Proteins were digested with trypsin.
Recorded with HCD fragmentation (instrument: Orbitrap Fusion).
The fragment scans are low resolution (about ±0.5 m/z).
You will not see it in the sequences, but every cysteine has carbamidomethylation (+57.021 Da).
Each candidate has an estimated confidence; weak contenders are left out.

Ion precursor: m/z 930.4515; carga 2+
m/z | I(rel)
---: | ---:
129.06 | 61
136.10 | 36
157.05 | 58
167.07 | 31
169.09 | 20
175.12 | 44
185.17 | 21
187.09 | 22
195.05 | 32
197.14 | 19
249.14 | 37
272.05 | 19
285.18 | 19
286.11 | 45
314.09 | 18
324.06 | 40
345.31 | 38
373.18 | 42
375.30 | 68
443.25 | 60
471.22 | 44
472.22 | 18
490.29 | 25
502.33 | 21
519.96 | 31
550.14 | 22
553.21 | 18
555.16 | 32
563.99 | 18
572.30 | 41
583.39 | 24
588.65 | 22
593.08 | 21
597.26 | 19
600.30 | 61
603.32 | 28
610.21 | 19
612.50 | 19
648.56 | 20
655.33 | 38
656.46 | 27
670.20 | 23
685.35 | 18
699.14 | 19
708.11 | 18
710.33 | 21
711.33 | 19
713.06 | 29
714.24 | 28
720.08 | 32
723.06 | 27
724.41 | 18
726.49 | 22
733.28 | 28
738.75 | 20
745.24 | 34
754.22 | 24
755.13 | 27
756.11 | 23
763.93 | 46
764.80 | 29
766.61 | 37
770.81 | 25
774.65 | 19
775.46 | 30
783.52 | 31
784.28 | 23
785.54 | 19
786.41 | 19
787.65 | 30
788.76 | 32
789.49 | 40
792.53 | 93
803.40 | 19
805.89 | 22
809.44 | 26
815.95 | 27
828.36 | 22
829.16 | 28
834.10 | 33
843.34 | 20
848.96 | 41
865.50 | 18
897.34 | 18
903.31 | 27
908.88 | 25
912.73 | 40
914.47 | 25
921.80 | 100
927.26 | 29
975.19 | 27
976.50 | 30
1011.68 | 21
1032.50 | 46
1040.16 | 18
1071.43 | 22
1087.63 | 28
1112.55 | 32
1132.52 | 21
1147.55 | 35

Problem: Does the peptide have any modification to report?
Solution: No, there is none to report.

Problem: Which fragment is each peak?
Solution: 175.12 y1 +R; 375.30 y3 +TV; 490.29 y4 +D; 603.32 y5 +L; 789.49 y6 +W; 1032.50 y8 +EN; 1147.55 y9 +D; 763.93 y12²⁺ +HEL; 792.53 y13²⁺ +G; 848.96 y14²⁺ +L; 471.22 b4; 600.30 b5 +E; 828.36 b7 +LD; 1071.43 b9 +EN; 157.05 y1-H2O; 249.14 a2; 572.30 a5; 685.35 a6; 443.25 a4 or y7-H2O²⁺; 921.80 parent-H2O²⁺

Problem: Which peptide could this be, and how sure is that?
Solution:
1. YLGHELDENWLDTVR [99%]

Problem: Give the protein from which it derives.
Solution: RNA polymerase sigma factor RpoD (rpoD, A0A147J5I8, Sphingomonas sanguinis), residues 369 to 383.